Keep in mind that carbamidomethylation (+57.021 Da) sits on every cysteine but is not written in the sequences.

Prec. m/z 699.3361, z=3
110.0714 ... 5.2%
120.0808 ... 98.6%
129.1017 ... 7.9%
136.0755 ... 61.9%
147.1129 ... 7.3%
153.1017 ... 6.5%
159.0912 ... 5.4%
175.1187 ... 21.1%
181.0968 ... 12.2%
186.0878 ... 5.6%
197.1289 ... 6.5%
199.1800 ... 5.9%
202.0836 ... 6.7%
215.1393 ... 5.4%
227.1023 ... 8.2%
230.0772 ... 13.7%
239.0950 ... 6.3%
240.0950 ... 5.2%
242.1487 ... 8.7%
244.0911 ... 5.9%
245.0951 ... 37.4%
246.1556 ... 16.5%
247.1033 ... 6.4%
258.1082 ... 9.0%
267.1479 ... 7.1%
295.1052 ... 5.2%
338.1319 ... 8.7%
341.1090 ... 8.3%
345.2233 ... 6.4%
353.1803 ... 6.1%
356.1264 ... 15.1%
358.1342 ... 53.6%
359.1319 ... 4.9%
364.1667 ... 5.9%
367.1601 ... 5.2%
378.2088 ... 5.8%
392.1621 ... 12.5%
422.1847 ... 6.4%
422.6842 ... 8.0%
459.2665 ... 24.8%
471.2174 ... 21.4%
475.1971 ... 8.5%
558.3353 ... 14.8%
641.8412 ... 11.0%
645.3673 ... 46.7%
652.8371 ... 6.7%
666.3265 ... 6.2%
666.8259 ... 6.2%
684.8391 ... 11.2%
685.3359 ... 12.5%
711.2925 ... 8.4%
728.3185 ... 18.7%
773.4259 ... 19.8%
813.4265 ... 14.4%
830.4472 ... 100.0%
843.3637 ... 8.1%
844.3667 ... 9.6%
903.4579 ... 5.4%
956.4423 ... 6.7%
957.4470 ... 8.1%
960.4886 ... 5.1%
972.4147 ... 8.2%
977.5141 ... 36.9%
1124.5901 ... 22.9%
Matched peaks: 120.0808 = imm F, 175.1187 = y1+, 186.0878 = int GQ, 202.0836 = a2+, 227.1023 = int EP, 230.0772 = b2+, 242.1487 = int QL, 244.0911 = int DQ, 245.0951 = int PM[Oxidation], 246.1556 = y2+, 258.1082 = int QE, 341.1090 = b3-NH3+, 345.2233 = y3+, 358.1342 = b3+, 378.2088 = y7-H2O++, 392.1621 = int PM[Oxidation]F, 459.2665 = y4+, 471.2174 = b4+, 558.3353 = y5+, 645.3673 = y6+, 652.8371 = y12-CH4SO++, 684.8391 = y12++, 685.3359 = y12++ isotope, 711.2925 = b6-NH3+, 728.3185 = b6+, 773.4259 = y7+, 813.4265 = y8-NH3+, 830.4472 = y8+, 960.4886 = y9-NH3+, 972.4147 = b8+, 977.5141 = y9+, 1124.5901 = y10+
Proposed sequence: NDQLQEPM[Oxidation]FFGQSVNVAR
How sure: very high, 99%
Alternatives: none close
Calculated mass: 2094.9793 Da | Precursor error: +3.4 ppm | Matched intensity: 71% | Bonds covered: 14 of 17 | Residues the ladder does not order: N1-D2, Q5-E6, P7-M8

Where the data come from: Digestion enzyme: trypsin. Fragmentation: HCD; instrument: Q Exactive.